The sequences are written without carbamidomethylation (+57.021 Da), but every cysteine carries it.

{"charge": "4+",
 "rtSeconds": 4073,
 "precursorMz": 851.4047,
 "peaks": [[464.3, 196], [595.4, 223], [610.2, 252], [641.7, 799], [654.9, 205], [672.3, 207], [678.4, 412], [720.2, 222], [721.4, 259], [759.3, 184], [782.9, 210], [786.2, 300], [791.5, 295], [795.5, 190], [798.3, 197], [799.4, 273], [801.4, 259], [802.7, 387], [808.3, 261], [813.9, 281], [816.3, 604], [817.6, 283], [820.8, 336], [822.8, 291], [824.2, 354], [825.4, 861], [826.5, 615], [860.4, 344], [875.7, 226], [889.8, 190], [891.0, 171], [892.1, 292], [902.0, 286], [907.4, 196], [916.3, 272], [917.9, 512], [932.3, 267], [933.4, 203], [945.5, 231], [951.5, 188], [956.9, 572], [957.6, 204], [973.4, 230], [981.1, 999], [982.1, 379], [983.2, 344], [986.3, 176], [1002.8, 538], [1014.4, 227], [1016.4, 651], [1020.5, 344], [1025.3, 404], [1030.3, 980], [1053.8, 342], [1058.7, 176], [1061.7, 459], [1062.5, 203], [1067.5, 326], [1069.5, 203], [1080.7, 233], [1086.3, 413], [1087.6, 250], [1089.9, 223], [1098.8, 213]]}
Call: [Carbamyl]-VVRPDSELGERPPEDNQSFQYDHEAFLGK, 75%
Identified fragments:
464.3  y4
801.4  y7
916.3  y8
721.4  y12^2+
1061.7  y18^2+
1002.8  y26^3+
610.2  b5
860.4  b15^2+
917.9  b16^2+
1025.3  b18^2+
1098.8  b19^2+
956.9  b24^3+
1067.5  b27^3+
1086.3  b28^3+
808.3  b7-H2O

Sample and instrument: The sample derives from Homo sapiens. Experimental condition: strain: 38HK (HPV38 E6/E7-transformed keratinocytes); material: nuclear protein extract; extract: tandem affinity purification (IgG then calmodulin). Protease for the digest: trypsin. Data were collected with CID fragmentation on LTQ Orbitrap Elite. Fragment masses are of low resolution, good to about 0.5 m/z.